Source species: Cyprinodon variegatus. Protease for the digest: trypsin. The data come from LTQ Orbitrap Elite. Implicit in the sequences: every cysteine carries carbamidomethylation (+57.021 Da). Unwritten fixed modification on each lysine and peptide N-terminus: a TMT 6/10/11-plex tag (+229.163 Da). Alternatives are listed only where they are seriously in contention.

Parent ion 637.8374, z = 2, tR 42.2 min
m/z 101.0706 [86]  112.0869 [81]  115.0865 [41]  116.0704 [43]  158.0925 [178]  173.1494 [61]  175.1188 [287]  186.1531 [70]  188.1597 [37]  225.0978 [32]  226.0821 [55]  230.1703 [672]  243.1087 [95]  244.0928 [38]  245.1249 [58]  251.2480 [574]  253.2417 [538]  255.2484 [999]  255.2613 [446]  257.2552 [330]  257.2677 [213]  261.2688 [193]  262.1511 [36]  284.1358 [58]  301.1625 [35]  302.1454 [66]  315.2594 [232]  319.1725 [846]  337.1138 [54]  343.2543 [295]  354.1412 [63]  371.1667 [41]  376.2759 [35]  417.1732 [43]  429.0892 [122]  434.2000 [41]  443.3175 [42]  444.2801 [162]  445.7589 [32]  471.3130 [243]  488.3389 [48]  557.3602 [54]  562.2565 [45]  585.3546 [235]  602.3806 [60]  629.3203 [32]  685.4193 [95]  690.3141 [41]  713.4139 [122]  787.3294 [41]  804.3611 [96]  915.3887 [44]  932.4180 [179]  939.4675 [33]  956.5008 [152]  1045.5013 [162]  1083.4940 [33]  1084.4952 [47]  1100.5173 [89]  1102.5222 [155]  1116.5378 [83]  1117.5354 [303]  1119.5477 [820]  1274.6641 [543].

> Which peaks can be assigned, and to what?
y1 +R 175.12, y2 +S 262.15, y3 +G 319.17, y4 +N[Deamidated] 434.20, y5 +Q 562.26, y6 +Q 690.31, y7 +N 804.36, y8 +Q 932.42, b1 +L 343.25, b2 +Q 471.31, b3 +N 585.35, b4 +Q 713.41, b6 +QN[Deamidated] 956.50, y1-NH3 158.09, y2-NH3 245.12, y3-H2O 301.16, y3-NH3 302.15, y4-NH3 417.17, y7-NH3 787.33, y8-NH3 915.39, b6-NH3 939.47, a1 315.26, a2 443.32, a3 557.36, a4 685.42, precursor-NH3^2 629.32, precursor 1274.66, QNQ internal 371.17, imm. Q 101.07, imm. R-NH3 112.09, whole tag 230.17

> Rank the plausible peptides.
LQNQQN[Deamidated]GSR
Assignment confidence: 99%
Other possibilities: nothing close

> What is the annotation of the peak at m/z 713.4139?
m/z 713.4139, ion b4, the first 4 residues (LQNQ), charge 1+.

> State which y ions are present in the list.
y1, y2, y3, y4, y5, y6, y7 and y8.

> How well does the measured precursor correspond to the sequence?
Theoretical m/z 637.8362; mass error +1.9 ppm.